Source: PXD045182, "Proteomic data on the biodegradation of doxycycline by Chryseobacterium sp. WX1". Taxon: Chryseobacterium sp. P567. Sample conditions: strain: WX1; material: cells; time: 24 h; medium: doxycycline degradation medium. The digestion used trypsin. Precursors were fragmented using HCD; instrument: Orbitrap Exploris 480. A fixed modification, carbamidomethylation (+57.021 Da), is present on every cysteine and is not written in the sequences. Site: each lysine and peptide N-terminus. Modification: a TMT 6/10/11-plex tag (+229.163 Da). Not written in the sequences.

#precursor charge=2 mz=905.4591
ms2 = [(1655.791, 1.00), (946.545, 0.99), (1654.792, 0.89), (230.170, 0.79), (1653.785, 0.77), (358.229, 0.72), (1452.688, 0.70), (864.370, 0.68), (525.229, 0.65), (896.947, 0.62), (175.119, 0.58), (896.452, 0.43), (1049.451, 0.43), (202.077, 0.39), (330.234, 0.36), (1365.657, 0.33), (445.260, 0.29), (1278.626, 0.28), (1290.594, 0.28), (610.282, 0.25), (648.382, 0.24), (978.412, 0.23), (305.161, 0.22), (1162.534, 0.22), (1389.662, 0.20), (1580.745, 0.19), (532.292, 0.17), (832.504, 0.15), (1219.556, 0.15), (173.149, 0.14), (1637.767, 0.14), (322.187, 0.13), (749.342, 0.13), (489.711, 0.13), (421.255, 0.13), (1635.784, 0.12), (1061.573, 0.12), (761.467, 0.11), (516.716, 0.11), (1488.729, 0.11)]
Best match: QSSGCDNALGAVVFR
Certainty: 99%
Not ruled out: none close
Mods: only the fixed ones
Chemical formula: C73[13C]4H125N22[15N]O25S
Theoretical neutral mass: 1808.9042 Da
Share of listed intensity explained: 68%
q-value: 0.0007
Measured neutral mass: 1808.904 Da
Labelled peaks: 175.119 [y1]; 230.170 [whole tag]; 305.161 [y2-NH3]; 322.187 [y2]; 330.234 [a1]; 358.229 [b1]; 421.255 [y3]; 445.260 [b2]; 532.292 [b3]; 648.382 [y6]; 749.342 [b5]; 761.467 [y7]; 832.504 [y8]; 864.370 [b6]; 896.452 [p-H2O(2+)]; 896.947 [p-NH3(2+)]; 946.545 [y9]; 978.412 [b7]; 1049.451 [b8]; 1061.573 [y10]; 1162.534 [b9]; 1219.556 [b10]; 1278.626 [y12]; 1290.594 [b11]; 1365.657 [y13]; 1389.662 [b12]; 1452.688 [y14]; 1488.729 [b13]; 1635.784 [b14]